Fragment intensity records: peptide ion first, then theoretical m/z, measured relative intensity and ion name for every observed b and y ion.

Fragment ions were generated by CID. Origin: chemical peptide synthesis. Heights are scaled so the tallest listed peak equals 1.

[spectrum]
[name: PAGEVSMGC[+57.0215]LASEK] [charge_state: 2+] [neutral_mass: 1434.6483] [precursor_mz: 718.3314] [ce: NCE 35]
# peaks
226.119 0.04 <b3>
276.155 0.01 <y2>
355.161 0.25 <b4>
363.187 0.12 <y3>
434.225 0.08 <y4>
454.230 0.21 <b5>
541.262 0.09 <b6>
547.309 0.05 <y5>
634.286 0.01 <y12^2>
669.805 0.02 <y13^2>
672.302 0.09 <b7>
707.339 0.09 <y6>
764.361 0.45 <y7>
889.354 0.03 <b9>
895.401 0.27 <y8>
982.433 1.00 <y9>
1002.438 0.06 <b10>
1073.475 0.11 <b11>
1081.502 0.41 <y10>
1160.507 0.02 <b12>
1210.544 0.04 <y11>
1267.566 0.25 <y12>
1289.550 0.05 <b13>
1338.603 0.05 <y13>

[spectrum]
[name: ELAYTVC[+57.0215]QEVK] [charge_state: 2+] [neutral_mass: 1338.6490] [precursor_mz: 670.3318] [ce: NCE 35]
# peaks
243.134 0.05 <b2>
246.181 0.05 <y2>
314.171 0.09 <b3>
375.224 0.07 <y3>
432.218 0.03 <y7^2>
477.234 0.06 <b4>
503.282 0.22 <y4>
513.750 0.24 <y8^2>
549.268 0.22 <y9^2>
578.282 0.06 <b5>
605.810 0.02 <y10^2>
663.313 0.50 <y5>
677.350 0.01 <b6>
762.381 0.43 <y6>
837.381 0.07 <b7>
863.429 1.00 <y7>
965.440 0.05 <b8>
1026.492 0.39 <y8>
1094.482 0.04 <b9>
1097.530 0.25 <y9>
1193.551 0.11 <b10>

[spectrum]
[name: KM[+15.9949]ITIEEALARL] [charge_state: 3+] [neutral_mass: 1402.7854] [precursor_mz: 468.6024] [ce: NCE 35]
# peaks
236.666 0.03 <y4^2>
245.638 0.04 <b4^2>
272.184 0.05 <y5^2>
276.138 0.01 <b2>
288.203 0.11 <y2>
336.706 0.11 <y6^2>
359.240 0.63 <y3>
366.702 0.12 <b6^2>
389.222 0.08 <b3>
401.227 0.09 <y7^2>
431.223 0.30 <b7^2>
457.769 0.10 <y8^2>
472.324 0.04 <y4>
490.269 0.03 <b4>
508.293 0.01 <y9^2>
523.284 0.32 <b9^2>
543.361 0.14 <y5>
558.802 0.13 <b10^2>
564.835 0.01 <y10^2>
603.353 0.16 <b5>
636.853 1.00 <b11^2>
638.352 0.23 <y11^2>
672.404 0.08 <y6>
732.396 0.09 <b6>
861.439 0.06 <b7>
932.476 0.07 <b8>

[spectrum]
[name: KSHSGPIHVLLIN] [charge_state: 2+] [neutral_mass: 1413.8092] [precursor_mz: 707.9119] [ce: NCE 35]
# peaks
246.145 0.01 <y2>
359.229 0.01 <y3>
459.792 0.01 <y8^2>
472.313 0.05 <y4>
528.801 0.07 <b10^2>
571.381 0.05 <y5>
585.343 0.45 <b11^2>
594.299 0.02 <b6>
600.348 0.03 <y11^2>
641.885 1.00 <b12^2>
643.864 0.07 <y12^2>
844.442 0.03 <b8>
943.511 0.05 <b9>
975.599 0.01 <y9>
1056.595 0.05 <b10>
1062.631 0.02 <y10>
1169.679 0.03 <b11>

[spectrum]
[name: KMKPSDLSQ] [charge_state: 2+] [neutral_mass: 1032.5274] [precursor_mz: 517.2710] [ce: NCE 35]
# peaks
147.076 0.07 <y1>
234.108 0.30 <y2>
243.149 0.06 <b4^2>
260.143 0.25 <b2>
344.178 0.12 <b6^2>
347.193 0.17 <y3>
388.238 0.55 <b3>
400.720 0.07 <b7^2>
444.236 0.29 <b8^2>
453.223 0.19 <y8^2>
462.219 0.12 <y4>
485.290 0.30 <b4>
549.251 0.06 <y5>
572.323 0.10 <b5>
646.304 1.00 <y6>
687.349 0.25 <b6>
774.399 0.30 <y7>
800.433 0.55 <b7>
887.466 0.83 <b8>
905.440 0.62 <y8>

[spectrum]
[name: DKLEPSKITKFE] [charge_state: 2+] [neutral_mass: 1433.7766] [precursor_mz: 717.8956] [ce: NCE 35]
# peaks
244.129 0.05 <b2>
295.129 0.11 <y2>
357.213 0.11 <b3>
399.721 0.05 <b7^2>
423.224 0.09 <y3>
426.745 0.03 <y7^2>
475.271 0.06 <y8^2>
486.256 0.27 <b4>
524.271 0.10 <y4>
539.793 0.01 <y9^2>
570.835 0.31 <b10^2>
583.309 0.02 <b5>
596.335 0.11 <y10^2>
637.356 0.07 <y5>
644.369 0.74 <b11^2>
660.382 0.53 <y11^2>
670.341 0.02 <b6>
765.451 0.04 <y6>
798.436 0.06 <b7>
852.483 0.03 <y7>
911.520 0.09 <b8>
949.535 1.00 <y8>
1012.567 0.12 <b9>
1078.578 0.20 <y9>
1140.662 0.18 <b10>
1191.662 0.18 <y10>

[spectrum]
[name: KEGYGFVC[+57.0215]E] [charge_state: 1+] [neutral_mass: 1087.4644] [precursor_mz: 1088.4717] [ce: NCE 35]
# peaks
308.091 0.02 <y2>
407.159 0.07 <y3>
478.230 0.06 <b4>
535.251 0.07 <b5>
554.228 0.06 <y4>
611.249 0.04 <y5>
682.320 0.37 <b6>
774.313 0.08 <y6>
781.388 1.00 <b7>
831.334 0.24 <y7>
941.419 0.59 <b8>
960.377 0.20 <y8>

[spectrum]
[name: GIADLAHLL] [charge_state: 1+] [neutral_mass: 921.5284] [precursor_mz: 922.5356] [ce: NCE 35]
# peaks
382.245 0.08 <y3>
453.282 0.02 <y4>
541.298 0.01 <b6>
566.366 0.04 <y5>
678.357 0.34 <b7>
681.393 0.03 <y6>
752.430 0.03 <y7>
791.441 1.00 <b8>